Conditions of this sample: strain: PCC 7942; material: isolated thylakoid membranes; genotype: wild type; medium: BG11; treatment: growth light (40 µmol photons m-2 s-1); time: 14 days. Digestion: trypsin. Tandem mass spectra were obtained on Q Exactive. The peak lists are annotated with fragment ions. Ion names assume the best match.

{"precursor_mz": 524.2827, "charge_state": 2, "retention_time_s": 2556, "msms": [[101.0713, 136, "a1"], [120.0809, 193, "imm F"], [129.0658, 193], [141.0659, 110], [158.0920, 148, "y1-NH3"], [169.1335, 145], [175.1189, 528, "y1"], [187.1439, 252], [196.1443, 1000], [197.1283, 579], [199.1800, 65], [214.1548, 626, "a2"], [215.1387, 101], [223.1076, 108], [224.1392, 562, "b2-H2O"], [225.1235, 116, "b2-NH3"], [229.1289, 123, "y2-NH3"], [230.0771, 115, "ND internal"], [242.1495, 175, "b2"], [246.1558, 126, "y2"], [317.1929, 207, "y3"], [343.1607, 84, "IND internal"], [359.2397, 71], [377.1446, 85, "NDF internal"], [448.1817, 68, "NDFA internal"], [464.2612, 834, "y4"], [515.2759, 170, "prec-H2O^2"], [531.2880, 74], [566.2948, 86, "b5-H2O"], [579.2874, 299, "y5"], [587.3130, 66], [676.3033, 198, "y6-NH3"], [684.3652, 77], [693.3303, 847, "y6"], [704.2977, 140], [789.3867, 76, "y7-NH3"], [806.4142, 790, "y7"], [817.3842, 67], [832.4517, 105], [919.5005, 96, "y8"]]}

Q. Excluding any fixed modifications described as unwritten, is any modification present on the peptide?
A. Modifications to report: none.

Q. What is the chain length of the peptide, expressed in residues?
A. 9 residues.

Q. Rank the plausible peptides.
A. QLINDFAAR - confident

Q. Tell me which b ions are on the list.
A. b2.